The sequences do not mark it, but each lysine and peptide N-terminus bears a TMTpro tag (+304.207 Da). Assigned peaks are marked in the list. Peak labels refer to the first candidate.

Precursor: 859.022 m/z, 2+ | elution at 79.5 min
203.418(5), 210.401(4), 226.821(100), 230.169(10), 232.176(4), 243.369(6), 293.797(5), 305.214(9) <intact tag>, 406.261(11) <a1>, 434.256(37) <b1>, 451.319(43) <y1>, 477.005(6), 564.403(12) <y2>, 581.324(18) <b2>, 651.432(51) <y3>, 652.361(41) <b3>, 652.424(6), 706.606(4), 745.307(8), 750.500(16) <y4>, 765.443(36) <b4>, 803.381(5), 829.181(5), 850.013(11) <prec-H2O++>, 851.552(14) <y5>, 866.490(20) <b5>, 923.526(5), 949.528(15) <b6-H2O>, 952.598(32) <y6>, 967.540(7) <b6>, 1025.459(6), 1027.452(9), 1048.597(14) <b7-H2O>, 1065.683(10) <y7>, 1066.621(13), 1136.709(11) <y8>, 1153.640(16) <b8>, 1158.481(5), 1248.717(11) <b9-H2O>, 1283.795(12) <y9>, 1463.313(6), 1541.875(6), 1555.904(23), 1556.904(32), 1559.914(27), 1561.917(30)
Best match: EFAITTVSLK
Estimated probability: 99%
PTMs: only the fixed ones
Molecular formula: C67[13C]14H135N13[15N]4O22
Theoretical neutral mass: 1716.0319 Da
Matched intensity: 58%
Bond coverage: 9 of 9
Source protein: UDP-N-acetyl-D-quinovosamine 4-epimerase (Bd1697, Q6MMD8)
Position in protein: 24-33
Order not fixed by the main ion series: none

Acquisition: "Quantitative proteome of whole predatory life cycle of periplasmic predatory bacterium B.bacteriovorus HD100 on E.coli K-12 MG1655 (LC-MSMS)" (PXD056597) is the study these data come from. The sample is from Bdellovibrio bacteriovorus HD100. Recorded for this sample: strain: HD100 and K-12 MG1655; material: cell pellet; genotype: wild type; medium: Ca/HEPES buffer. Protein cleavage by trypsin. Instrument: Orbitrap Fusion Lumos.